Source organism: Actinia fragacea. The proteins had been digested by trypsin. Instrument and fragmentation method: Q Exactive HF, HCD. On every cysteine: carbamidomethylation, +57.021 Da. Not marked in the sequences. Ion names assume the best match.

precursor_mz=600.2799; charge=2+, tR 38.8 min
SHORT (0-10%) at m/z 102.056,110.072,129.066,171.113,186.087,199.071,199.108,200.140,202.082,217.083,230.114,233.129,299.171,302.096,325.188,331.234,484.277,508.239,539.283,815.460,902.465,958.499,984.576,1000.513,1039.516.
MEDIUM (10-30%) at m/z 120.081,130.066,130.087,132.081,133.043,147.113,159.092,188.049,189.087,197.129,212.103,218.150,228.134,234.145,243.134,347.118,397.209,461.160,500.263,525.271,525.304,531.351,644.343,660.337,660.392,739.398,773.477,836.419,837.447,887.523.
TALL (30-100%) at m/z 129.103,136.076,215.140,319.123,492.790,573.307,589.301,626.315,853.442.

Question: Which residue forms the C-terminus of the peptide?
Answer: The residue is lysine (K).

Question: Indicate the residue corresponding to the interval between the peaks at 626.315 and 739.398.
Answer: The peaks are 113.083 apart, matching leucine or isoleucine (L/I) with residue mass 113.084.

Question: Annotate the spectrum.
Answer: 147.113 [y1]; 234.145 [y2]; 397.209 [y3]; 525.271 [y4]; 626.315 [y5]; 739.398 [y6]; 853.442 [y7]; 1039.516 [y8]; 347.118 [b2]; 461.160 [b3]; 129.103 [y1-H2O]; 130.087 [y1-NH3]; 508.239 [y4-NH3]; 836.419 [y7-NH3]; 133.043 [a1]; 319.123 [a2]; 197.129 [int LT-H2O]; 200.140 [int NL-CO]; 212.103 [int TQ-H2O]; 215.140 [int LT]; 228.134 [int NL]; 230.114 [int TQ]; 136.076 [immonium Y]; 159.092 [immonium W]

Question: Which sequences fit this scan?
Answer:
1. CWNLTQYSK: almost certain

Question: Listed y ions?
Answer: y1, y2, y3, y4, y5, y6, y7 and y8.

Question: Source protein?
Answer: glycogenin glucosyltransferase (LOC116291870, A0A6P8HJB6, Actinia tenebrosa), residues 94 to 102.

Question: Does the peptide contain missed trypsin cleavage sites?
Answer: None present.

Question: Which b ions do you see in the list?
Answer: b2 and b3.